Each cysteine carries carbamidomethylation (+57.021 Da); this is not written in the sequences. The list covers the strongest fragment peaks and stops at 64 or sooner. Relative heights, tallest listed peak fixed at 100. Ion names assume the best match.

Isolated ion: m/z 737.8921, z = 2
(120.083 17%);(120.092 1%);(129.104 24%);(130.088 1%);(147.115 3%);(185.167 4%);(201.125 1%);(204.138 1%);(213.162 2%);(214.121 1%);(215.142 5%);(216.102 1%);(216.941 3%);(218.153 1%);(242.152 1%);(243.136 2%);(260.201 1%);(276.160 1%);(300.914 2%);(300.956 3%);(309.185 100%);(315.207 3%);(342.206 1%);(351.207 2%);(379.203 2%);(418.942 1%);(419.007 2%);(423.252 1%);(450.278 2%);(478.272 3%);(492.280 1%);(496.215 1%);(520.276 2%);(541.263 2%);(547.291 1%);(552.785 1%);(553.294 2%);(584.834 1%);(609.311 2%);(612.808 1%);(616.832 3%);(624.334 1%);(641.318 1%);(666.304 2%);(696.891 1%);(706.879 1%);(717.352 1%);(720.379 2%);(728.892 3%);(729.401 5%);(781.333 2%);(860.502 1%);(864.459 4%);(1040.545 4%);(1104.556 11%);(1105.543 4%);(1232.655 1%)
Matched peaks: 147.115 y1 +K | 276.160 y2 +E | 666.304 y5 +GWM(ox) | 781.333 y6 +D | 1104.556 y9 +PLI | 552.785 y9 2+ | 1232.655 y10 +K | 616.832 y10 2+ | 243.136 b2 +EI | 129.104 y1-H2O | 130.088 y1-NH3 | 584.834 y10-CH4SO 2+ | 450.278 b4-H2O | 215.142 a2 | 728.892 p-H2O 2+ | 729.401 p-H2O 2+ isotope
ID: EIKPLIDGWM(ox)EK
P(correct): 0.90
Modifications: oxidation on M10
Monoisotopic mass: 1473.7538 Da
Error: +10.8 ppm
Matched intensity: 26%
Bond coverage: 6 of 11
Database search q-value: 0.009
Protein match: ABC transporter ATP-binding protein (RAK27_06875, A0AAW9K7X0)
Residues: 105-116
Species: Carnobacterium maltaromaticum
Precursor neutral mass: 1473.770 Da
Residues whose order the peaks leave open: E1-I2, P4-I6, G8-M10

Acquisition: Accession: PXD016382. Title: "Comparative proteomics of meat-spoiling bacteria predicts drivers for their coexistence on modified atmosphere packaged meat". Experimental condition: material: bacterial cells; medium: meat simulation medium; time: exponential growth phase. Cleaved with trypsin. Spectra from Q Exactive HF-X, fragmentation method HCD.